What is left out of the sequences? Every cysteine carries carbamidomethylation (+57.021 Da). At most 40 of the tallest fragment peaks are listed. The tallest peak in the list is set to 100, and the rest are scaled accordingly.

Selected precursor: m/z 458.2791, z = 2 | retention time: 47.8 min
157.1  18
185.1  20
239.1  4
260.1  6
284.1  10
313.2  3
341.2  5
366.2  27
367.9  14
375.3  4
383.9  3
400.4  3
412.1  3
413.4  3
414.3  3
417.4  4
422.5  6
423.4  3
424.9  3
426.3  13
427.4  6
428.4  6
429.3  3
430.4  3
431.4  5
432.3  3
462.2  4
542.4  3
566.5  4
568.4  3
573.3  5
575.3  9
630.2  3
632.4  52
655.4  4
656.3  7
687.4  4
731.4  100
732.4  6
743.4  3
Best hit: AIVGLSDLK
Match confidence: almost certain, 99%
Modifications: none; Monoisotopic mass: 914.5437 Da; Mass error: -0.0 ppm; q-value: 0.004; Measured neutral mass: 914.544 Da; Order not fixed by the main ion series: A1-I2, L8-K9
Fragment ions: 260.1 y2 | 375.3 y3 | 462.2 y4 | 575.3 y5 | 632.4 y6 | 731.4 y7 | 366.2 y7++ | 185.1 b2 | 284.1 b3 | 341.2 b4 | 656.3 b7 | 157.1 a2 | 426.3 a5 | 732.4 y7 iso1

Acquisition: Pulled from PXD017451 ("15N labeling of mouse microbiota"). The sample was digested using trypsin. Acquisition: CID on LTQ Orbitrap Elite. Fragments were measured at unit resolution, so match them within 0.5 m/z.